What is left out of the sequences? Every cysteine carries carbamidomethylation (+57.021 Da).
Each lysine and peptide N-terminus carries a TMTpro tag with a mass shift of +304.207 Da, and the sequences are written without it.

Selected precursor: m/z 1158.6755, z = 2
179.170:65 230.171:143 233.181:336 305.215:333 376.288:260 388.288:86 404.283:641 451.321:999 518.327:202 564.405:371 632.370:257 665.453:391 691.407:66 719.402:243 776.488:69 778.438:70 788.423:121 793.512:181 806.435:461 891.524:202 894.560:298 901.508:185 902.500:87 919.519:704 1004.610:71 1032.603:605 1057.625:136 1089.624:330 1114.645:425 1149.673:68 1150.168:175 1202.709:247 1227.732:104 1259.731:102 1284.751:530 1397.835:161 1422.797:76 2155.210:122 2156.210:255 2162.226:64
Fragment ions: 451.321 (y(1) +K); 564.405 (y(2) +L); 665.453 (y(3) +T); 793.512 (y(4) +Q); 894.560 (y(5) +T); 1057.625 (y(6) +Y); 1114.645 (y(7) +G); 1227.732 (y(8) +L); 1284.751 (y(9) +G); 1397.835 (y(10) +I); 404.283 (b(1) +V); 518.327 (b(2) +N); 632.370 (b(3) +N); 719.402 (b(4) +S); 806.435 (b(5) +S); 919.519 (b(6) +L); 1032.603 (b(7) +I); 1089.624 (b(8) +G); 1202.709 (b(9) +L); 1259.731 (b(10) +G); 1422.797 (b(11) +Y); 776.488 (y(4)-NH3); 788.423 (b(5)-H2O); 901.508 (b(6)-H2O); 902.500 (b(6)-NH3); 376.288 (a(1)); 691.407 (a(4)); 778.438 (a(5)); 891.524 (a(6)); 1004.610 (a(7)); 1149.673 (p-H2O^2+); 1150.168 (p-NH3^2+); 305.215 (whole tag)
Putative peptide: VNNSSLIGLGYTQTLK (99%)
Elemental formula: C91[13C]14H176N22[15N]4O31
Theoretical neutral mass: 2315.3346 Da
Intensity explained: 90%
Backbone bonds with an ion: 15 of 15
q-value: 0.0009

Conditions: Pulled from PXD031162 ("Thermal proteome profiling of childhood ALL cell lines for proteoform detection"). Organism(s): Homo sapiens. Sample conditions: material: cells; health: childhood B cell precursor acute lymphoblastic leukemia; extract: soluble protein after heat treatment; fraction: 56. For digestion, trypsin was used. Setup: Q Exactive HF, HCD.